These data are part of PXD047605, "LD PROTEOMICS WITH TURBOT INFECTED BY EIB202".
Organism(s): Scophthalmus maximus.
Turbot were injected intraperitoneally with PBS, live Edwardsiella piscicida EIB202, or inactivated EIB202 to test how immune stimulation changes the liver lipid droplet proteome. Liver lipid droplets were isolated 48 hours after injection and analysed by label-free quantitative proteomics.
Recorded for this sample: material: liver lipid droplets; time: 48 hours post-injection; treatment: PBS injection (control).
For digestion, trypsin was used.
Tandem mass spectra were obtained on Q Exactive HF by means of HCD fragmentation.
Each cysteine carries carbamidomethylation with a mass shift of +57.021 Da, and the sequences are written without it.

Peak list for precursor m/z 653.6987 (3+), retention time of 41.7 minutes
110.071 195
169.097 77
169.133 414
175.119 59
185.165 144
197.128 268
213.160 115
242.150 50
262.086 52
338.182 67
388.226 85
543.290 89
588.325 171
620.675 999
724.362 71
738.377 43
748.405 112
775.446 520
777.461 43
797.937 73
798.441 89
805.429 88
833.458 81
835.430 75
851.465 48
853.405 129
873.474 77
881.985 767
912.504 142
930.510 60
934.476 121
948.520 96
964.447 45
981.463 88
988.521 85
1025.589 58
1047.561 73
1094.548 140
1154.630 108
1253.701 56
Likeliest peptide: VPPAVNQVELHPYLVQR
Probability correct: 99%
Mods: none
Chemical formula: C90H143N25O24
Precursor mass error: +0.2 ppm
Bond coverage: 11 of 16
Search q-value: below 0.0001
Observed mass: 1958.074 Da
What each peak is: 110.071 -> immonium H, 169.097 -> int. PA, 169.133 -> a2, 175.119 -> y1, 197.128 -> b2, 388.226 -> y6++, 588.325 -> y15+++, 620.675 -> y16+++, 748.405 -> y12++, 775.446 -> y6, 797.937 -> y13++, 798.441 -> y13++ isotope, 833.458 -> y14++, 873.474 -> y15-NH3++, 881.985 -> y15++, 912.504 -> y7, 930.510 -> y16++, 1025.589 -> y8, 1154.630 -> y9, 1253.701 -> y10
Probable second peptide in the scan: VILQESALDYR (2+), giving 213.160 -> b2, 338.182 -> y2, 724.362 -> y6, 853.405 -> y7, 981.463 -> y8, 1094.548 -> y9